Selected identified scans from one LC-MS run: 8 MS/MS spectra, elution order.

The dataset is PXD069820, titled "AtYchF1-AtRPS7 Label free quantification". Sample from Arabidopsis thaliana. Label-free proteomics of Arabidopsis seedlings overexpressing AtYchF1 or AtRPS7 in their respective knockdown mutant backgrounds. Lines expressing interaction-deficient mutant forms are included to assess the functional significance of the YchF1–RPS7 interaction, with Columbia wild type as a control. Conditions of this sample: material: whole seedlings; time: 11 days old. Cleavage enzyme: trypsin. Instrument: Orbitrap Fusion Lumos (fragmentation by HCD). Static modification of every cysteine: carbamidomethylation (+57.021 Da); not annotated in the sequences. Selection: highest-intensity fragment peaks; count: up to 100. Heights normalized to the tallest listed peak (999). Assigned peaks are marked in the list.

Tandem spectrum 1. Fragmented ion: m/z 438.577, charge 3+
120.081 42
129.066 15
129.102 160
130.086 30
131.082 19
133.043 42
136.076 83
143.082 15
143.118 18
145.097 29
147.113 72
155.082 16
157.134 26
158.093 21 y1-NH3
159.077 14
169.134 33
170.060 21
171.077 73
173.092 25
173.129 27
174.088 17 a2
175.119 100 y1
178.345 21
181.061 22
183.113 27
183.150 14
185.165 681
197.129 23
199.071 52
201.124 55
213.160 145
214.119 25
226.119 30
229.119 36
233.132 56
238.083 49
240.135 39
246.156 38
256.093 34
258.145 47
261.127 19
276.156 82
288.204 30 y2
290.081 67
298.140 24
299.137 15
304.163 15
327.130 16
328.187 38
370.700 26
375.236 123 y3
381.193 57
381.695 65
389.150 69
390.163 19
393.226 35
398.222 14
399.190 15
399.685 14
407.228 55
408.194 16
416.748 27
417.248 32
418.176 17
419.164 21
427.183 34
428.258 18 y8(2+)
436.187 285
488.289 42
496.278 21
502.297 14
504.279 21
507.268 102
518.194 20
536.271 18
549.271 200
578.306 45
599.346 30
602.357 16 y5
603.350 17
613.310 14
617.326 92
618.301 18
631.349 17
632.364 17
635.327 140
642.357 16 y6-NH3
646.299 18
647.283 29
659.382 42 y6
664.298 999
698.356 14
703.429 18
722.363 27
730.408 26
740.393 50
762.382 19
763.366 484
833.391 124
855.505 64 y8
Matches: {"NSEKPVGNISLR": "high"}
Modified residues: none; Monoisotopic mass: 1312.7099 Da

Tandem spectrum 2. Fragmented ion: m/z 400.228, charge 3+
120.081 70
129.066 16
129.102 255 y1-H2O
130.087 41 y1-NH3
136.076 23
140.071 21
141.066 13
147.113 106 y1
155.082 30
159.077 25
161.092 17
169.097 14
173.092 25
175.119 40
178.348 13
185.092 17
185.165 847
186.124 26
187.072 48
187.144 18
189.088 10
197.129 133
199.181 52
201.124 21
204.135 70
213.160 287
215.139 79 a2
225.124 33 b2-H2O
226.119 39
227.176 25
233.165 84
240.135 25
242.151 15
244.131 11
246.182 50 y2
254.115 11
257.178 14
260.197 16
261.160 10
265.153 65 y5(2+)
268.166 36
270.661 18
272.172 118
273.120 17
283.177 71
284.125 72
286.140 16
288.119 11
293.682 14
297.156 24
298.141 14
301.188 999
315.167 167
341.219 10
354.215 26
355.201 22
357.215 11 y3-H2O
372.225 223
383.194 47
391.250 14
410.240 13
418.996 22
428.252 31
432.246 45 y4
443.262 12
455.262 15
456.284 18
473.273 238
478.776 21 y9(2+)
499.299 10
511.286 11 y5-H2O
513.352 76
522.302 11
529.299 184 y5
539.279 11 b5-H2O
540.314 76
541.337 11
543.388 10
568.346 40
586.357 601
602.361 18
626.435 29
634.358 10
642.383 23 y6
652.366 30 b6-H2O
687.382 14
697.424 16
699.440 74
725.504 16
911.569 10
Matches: {"ELGEKIPGEVK": "high"}
Modified residues: none; Monoisotopic mass: 1197.6605 Da
Likely also present: VIITAPGK [z=2] - y2 204.135, b2 213.160, y3 301.188, y4 372.225, y5 473.273, y6 586.357, y7 699.440

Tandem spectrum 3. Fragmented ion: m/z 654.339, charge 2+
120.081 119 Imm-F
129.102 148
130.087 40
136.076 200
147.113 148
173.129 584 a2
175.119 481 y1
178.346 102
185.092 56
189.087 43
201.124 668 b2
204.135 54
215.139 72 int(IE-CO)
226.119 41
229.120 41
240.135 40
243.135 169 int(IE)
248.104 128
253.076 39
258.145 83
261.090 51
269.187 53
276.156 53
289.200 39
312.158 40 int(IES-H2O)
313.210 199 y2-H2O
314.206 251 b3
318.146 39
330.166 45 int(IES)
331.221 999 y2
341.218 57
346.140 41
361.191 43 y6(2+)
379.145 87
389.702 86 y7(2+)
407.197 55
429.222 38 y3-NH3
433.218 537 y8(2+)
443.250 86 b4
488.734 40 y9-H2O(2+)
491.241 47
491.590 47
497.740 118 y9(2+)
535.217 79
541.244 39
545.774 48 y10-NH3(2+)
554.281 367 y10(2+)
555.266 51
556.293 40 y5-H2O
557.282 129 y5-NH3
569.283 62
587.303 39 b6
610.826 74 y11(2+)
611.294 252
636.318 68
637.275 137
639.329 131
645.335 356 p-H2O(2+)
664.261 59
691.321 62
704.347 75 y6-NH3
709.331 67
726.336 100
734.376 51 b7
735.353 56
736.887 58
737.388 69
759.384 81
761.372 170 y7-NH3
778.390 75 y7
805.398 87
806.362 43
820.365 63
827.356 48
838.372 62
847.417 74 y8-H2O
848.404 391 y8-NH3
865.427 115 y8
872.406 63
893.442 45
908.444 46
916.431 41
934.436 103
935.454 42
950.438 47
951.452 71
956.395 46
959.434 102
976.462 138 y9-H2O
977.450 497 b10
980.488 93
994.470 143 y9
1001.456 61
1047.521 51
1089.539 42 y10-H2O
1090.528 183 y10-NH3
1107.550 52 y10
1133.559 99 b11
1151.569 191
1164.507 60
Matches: {"SLIESGFGADRR": "very high"}
Modified residues: none; Monoisotopic mass: 1306.6630 Da; Protein's organism: Arabidopsis thaliana

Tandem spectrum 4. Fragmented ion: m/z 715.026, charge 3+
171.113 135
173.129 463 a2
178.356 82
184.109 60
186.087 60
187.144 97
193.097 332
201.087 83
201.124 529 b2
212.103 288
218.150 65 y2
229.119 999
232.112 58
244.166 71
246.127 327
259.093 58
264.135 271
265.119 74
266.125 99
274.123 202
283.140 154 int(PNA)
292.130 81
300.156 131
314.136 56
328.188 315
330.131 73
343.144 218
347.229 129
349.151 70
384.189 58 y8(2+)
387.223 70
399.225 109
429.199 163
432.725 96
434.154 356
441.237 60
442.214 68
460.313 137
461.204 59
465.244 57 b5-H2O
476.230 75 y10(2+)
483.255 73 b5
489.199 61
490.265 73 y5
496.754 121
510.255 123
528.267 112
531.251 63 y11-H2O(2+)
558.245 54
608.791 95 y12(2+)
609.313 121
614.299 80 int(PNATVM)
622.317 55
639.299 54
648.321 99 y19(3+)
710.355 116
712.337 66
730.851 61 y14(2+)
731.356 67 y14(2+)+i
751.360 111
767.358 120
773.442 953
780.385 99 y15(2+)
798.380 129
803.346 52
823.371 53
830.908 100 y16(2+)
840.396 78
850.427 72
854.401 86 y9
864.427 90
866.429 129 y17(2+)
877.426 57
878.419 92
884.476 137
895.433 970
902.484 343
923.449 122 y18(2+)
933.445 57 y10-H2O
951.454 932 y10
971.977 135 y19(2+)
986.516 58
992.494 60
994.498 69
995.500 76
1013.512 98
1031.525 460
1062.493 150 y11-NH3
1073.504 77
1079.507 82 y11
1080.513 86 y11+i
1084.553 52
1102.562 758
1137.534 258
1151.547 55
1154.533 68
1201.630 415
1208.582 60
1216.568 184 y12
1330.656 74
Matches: {"SLPNATVMIHQPSGGYSGQAK": "very high"}
Modified residues: none; Monoisotopic mass: 2142.0528 Da
Likely also present: VEVAEEPTDITVK [z=2] - b2 229.119, b3 328.188, y3 347.229, b4 399.225, y4 460.313, b5 528.267, y7 773.442, y8 902.484, y9 1031.525, y10 1102.562, y11 1201.630

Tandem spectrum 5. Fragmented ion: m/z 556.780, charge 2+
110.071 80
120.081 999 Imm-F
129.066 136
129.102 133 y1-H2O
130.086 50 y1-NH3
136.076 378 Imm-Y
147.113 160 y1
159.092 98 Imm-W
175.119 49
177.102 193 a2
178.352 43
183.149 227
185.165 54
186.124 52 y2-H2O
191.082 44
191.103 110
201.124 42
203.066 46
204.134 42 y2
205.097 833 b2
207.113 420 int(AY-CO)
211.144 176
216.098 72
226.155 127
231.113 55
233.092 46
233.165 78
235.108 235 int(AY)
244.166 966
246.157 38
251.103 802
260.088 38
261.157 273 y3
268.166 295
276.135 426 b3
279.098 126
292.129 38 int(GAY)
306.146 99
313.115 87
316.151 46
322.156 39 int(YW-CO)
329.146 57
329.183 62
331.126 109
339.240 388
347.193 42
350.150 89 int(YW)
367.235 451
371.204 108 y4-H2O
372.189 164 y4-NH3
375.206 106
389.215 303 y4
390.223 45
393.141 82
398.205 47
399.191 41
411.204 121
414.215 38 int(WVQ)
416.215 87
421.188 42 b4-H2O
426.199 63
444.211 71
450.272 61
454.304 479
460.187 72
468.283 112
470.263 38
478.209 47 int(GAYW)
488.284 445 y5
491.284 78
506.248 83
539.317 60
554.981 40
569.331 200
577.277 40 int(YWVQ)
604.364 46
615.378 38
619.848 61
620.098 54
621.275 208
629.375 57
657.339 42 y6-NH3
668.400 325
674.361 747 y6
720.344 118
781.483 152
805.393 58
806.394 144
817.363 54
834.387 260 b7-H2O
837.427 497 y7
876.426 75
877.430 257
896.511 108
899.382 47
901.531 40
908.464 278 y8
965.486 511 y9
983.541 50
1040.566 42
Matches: {"FGAYWVQGGK": "very high"}
Modified residues: none; Monoisotopic mass: 1111.5451 Da
Likely also present: AGSDLVDPLPK [z=2] - b2 129.066, b3 216.098, y2 244.166, b4 331.126, b5 444.211, y4 454.304, y5 569.331, y6 668.400, y7 781.483, y8 896.511, y9 983.541, y10 1040.566

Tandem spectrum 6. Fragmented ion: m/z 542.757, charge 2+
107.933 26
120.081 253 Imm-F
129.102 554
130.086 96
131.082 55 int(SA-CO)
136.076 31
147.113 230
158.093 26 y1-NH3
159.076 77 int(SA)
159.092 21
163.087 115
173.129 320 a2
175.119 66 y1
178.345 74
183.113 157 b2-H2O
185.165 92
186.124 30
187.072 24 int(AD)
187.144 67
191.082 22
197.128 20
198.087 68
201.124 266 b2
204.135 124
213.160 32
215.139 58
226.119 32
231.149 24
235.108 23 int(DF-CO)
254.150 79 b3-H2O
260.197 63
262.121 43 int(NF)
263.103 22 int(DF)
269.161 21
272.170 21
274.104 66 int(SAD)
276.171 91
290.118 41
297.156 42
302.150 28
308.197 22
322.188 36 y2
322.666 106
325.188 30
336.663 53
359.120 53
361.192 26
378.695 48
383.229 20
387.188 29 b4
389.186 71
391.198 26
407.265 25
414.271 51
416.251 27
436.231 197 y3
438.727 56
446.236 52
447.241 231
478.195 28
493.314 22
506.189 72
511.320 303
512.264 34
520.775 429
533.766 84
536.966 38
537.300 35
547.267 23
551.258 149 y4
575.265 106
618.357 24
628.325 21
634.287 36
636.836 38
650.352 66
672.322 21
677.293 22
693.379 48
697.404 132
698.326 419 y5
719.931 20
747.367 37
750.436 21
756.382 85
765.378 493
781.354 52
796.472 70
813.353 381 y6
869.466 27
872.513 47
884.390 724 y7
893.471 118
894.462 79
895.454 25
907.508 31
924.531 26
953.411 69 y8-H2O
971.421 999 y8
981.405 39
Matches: {"ISADFDNFR": "very high"}
Modified residues: none; Monoisotopic mass: 1083.4985 Da

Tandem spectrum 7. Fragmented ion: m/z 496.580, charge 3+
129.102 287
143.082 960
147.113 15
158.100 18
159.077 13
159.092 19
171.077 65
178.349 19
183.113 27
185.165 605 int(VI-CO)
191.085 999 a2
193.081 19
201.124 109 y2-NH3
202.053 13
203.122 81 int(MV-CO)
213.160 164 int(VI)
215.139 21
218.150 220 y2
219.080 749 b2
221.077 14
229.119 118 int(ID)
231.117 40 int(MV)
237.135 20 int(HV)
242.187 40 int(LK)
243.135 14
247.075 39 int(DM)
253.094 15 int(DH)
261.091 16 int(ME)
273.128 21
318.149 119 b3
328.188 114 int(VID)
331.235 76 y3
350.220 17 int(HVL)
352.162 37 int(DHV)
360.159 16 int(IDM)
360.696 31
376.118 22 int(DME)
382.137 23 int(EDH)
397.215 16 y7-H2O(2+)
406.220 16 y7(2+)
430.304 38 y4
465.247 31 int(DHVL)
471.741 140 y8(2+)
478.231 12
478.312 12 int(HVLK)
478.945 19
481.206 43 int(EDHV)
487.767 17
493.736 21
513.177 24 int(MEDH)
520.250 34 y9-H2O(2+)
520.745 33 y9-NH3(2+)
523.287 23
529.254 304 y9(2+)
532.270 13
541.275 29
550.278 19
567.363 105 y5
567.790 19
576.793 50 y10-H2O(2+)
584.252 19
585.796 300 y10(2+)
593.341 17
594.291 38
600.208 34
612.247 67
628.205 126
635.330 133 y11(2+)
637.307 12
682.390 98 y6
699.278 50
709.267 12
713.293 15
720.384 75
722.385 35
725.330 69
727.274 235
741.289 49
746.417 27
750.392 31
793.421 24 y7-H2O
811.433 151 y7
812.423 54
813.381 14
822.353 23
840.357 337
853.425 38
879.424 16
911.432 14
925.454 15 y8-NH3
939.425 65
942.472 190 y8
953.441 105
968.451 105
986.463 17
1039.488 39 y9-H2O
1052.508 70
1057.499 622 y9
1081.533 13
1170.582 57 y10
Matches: {"SMVIDMEDHVLKA": "very high"}
Modified residues: none; Monoisotopic mass: 1486.7160 Da

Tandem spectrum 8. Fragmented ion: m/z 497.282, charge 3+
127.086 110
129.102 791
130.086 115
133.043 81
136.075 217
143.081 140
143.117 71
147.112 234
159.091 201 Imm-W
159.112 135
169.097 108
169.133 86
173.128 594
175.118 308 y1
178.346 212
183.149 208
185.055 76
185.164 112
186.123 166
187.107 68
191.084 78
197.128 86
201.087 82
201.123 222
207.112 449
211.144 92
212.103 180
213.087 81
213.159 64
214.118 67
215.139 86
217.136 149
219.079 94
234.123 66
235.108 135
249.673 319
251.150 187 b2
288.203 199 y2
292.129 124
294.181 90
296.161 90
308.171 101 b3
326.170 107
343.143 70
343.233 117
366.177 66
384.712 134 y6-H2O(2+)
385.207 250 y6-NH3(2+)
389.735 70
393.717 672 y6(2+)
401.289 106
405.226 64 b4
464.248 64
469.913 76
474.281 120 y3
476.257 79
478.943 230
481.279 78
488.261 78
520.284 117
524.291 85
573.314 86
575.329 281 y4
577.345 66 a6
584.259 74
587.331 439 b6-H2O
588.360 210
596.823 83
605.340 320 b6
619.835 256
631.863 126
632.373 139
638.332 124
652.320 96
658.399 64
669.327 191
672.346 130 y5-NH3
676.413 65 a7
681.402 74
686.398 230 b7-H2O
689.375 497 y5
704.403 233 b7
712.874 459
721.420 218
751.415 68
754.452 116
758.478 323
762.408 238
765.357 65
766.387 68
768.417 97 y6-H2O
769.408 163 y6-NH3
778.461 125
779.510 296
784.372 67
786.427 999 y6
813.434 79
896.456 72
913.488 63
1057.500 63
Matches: {"LHGPLSVPNTWLR": "very high"}
Modified residues: none; Monoisotopic mass: 1488.8201 Da; Protein's organism: Arabidopsis thaliana